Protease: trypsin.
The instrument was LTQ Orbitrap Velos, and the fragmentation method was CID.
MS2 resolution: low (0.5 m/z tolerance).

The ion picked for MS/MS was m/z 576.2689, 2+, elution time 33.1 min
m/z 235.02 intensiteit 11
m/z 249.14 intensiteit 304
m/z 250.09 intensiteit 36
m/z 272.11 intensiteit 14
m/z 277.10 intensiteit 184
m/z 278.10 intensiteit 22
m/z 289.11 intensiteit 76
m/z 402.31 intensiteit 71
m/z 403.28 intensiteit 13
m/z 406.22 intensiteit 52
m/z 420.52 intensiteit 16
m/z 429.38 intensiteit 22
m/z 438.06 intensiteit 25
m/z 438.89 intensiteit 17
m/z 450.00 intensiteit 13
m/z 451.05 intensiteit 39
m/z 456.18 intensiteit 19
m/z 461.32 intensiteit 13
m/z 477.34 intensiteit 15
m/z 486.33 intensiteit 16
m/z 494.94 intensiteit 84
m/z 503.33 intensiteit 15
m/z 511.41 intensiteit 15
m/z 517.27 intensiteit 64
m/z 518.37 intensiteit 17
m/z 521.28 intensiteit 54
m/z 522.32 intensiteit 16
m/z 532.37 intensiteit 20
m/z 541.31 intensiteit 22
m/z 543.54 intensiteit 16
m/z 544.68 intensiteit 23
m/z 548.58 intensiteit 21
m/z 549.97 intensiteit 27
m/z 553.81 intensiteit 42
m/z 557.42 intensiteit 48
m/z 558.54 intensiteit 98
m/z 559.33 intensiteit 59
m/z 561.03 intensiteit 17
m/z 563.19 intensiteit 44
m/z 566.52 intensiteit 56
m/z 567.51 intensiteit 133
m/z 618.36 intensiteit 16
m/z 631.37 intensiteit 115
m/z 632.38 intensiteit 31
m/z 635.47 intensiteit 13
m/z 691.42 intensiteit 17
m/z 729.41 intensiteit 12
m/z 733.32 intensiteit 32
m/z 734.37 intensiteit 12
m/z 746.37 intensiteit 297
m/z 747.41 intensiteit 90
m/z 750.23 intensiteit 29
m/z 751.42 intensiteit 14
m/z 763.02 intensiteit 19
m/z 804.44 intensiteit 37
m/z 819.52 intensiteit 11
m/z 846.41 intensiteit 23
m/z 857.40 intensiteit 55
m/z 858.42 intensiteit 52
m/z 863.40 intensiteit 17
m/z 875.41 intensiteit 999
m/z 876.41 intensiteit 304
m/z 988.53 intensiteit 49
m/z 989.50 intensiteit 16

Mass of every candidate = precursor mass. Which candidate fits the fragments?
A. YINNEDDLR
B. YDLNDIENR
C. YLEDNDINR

C (YLEDNDINR). The number of matched b and y ions is 7 for A, 5 for B and 15 for C.

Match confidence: secure, 99%
Fragment annotation: 249.14 is a2, 277.10 is b2, 289.11 is y2, 402.31 is y3, 403.28 is y3 iso1, 406.22 is b3, 494.94 is y8 2+, 517.27 is y4, 518.37 is y4 iso1, 521.28 is b4, 522.32 is b4 iso1, 567.51 is p-H2O 2+, 631.37 is y5, 632.38 is y5 iso1, 733.32 is b6-NH3, 734.37 is b6-NH3 iso1, 746.37 is y6, 747.41 is y6 iso1, 750.23 is b6, 751.42 is b6 iso1, 846.41 is b7-NH3, 857.40 is y7-H2O, 875.41 is y7, 876.41 is y7 iso1, 988.53 is y8, 989.50 is y8 iso1